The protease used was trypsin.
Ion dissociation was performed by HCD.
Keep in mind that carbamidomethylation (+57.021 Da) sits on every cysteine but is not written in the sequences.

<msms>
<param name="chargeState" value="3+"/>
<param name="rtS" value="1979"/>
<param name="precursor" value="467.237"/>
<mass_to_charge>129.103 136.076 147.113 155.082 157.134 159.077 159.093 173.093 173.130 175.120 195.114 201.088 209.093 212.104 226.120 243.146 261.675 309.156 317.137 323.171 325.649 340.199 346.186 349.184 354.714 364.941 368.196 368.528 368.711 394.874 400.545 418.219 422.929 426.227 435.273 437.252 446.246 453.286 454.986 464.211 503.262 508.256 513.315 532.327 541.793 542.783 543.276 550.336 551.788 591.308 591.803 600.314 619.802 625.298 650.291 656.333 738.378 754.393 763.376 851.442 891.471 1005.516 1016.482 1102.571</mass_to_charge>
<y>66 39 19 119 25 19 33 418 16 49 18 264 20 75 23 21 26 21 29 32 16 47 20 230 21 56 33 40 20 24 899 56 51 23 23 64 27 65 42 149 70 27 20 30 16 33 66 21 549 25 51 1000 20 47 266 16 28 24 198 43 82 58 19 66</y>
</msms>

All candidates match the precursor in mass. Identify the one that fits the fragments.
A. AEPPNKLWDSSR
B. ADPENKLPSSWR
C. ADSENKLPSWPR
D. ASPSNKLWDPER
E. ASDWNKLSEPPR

A = AEPPNKLWDSSR. Ion matches (b and y): 13 for A, 2 for B, 1 for C, 2 for D and 2 for E.

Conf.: 0.99
Ion assignments: imm. W 159.09, a2 173.09, y1 175.12, internal PP 195.11, b2 201.09, internal PN 212.10, internal NK 243.15, internal PPN 309.16, y5-NH3++ 317.14, y5++ 325.65, internal PNK 340.20, y3 349.18, y9+++ 368.20, y9+++ iso1 368.53, y10+++ 400.55, internal PPNK 437.25, internal PNKL 453.29, y4 464.21, y8++ 503.26, y9-H2O++ 542.78, y9-NH3++ 543.28, internal PPNKL 550.34, y9++ 551.79, y10-H2O++ 591.31, y10-NH3++ 591.80, y10++ 600.31, y5 650.29, internal PNKLWD 754.39, y6 763.38, y7 891.47, y8 1005.52, y9 1102.57